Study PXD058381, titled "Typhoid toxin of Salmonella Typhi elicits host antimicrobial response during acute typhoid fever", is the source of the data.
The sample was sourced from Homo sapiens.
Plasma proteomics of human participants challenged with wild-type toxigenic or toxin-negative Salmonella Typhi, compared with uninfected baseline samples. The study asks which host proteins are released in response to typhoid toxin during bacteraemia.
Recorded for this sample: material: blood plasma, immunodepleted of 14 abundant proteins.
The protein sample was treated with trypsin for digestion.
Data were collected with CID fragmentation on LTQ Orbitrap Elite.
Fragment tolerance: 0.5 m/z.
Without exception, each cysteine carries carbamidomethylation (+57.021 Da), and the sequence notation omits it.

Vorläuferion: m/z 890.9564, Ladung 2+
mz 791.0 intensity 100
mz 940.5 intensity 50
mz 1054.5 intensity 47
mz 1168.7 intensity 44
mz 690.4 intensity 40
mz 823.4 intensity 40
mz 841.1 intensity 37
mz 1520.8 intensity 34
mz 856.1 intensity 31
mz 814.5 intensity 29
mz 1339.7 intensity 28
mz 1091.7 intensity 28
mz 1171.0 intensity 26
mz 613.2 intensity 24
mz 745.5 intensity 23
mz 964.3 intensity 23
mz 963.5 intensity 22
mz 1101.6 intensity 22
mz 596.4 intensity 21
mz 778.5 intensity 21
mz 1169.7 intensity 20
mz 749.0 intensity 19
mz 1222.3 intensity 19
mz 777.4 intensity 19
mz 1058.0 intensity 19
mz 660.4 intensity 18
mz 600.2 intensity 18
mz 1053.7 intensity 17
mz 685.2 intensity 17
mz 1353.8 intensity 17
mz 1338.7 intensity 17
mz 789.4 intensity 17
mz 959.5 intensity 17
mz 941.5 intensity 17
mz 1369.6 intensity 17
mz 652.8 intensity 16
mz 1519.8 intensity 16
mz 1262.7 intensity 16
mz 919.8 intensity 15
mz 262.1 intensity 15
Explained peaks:
262.1  y2
596.4  b6-17
613.2  b6
690.4  y6
777.4  y7
791.0  y14^2+
823.4  b8-18
940.5  y8
941.5  y8 isotope
1053.7  y9
1091.7  b10
1168.7  y10
1169.7  y10 isotope
1338.7  y12
1519.8  b14
Best match: AEKNGIDIYSLTVDSR
Certainty: very strong
Other possibilities: none
PTMs: none
Elemental formula: C76H125N21O28
Monoisotopic mass: 1779.9003 Da
Error: -1.1 ppm
Share of listed intensity explained: 45%
Cleavages seen: 8 of 15
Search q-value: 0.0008
Protein's organism: Homo sapiens
Neutral mass: 1779.898 Da
Termini: one end was not made by the enzyme
Order not shown by the fragments: A1-E2, K3-N4, G5-I6, L11-D14, S15-R16